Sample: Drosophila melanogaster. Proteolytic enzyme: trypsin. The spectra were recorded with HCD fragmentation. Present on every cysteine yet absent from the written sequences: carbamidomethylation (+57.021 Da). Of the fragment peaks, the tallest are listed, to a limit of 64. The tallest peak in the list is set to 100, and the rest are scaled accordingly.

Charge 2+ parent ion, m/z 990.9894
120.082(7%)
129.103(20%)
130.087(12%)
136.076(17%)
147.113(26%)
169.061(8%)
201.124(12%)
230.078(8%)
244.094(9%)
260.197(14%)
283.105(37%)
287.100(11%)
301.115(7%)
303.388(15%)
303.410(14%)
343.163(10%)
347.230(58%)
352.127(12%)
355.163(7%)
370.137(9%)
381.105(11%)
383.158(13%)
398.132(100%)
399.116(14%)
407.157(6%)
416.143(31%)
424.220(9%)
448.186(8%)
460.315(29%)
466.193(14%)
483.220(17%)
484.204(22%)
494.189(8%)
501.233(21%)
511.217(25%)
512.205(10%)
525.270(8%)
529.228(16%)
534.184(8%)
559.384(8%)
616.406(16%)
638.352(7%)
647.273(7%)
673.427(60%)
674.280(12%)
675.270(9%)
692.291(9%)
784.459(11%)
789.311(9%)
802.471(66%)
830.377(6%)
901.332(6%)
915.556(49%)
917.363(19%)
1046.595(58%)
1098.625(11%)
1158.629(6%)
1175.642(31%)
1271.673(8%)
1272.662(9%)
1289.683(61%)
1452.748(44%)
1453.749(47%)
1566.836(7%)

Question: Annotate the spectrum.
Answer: 147.113 is y1 | 260.197 is y2 | 347.230 is y3 | 460.315 is y4 | 559.384 is y5 | 616.406 is y6 | 673.427 is y7 | 802.471 is y8 | 915.556 is y9 | 1046.595 is y10 | 1175.642 is y11 | 1289.683 is y12 | 1452.748 is y13 | 301.115 is b3 | 416.143 is b4 | 529.228 is b5 | 692.291 is b6 | 129.103 is y1-18 | 130.087 is y1-17 | 784.459 is y8-18 | 1271.673 is y12-18 | 1272.662 is y12-17 | 169.061 is b2-18 | 283.105 is b3-18 | 398.132 is b4-18 | 399.116 is b4-17 | 511.217 is b5-18 | 512.205 is b5-17 | 674.280 is b6-18 | 675.270 is b6-17 | 789.311 is b7-17 | 917.363 is b8-18 | 501.233 is a5 | 201.124 is IS internal | 230.078 is ND internal | 244.094 is NE internal | 287.100 is GND internal | 343.163 is NDL internal | 407.157 is YNE internal | 136.076 is Imm-Y | 1453.749 is y13 M+1

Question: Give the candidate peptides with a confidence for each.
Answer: EGNDLYNEMIEGGVISLK
How sure: 99%

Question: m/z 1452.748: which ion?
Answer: What appears at m/z 1452.748 is y13, namely the last 13 residues (YNEMIEGGVISLK), charge 1+.

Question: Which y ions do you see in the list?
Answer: y1, y2, y3, y4, y5, y6, y7, y8, y9, y10, y11, y12 and y13.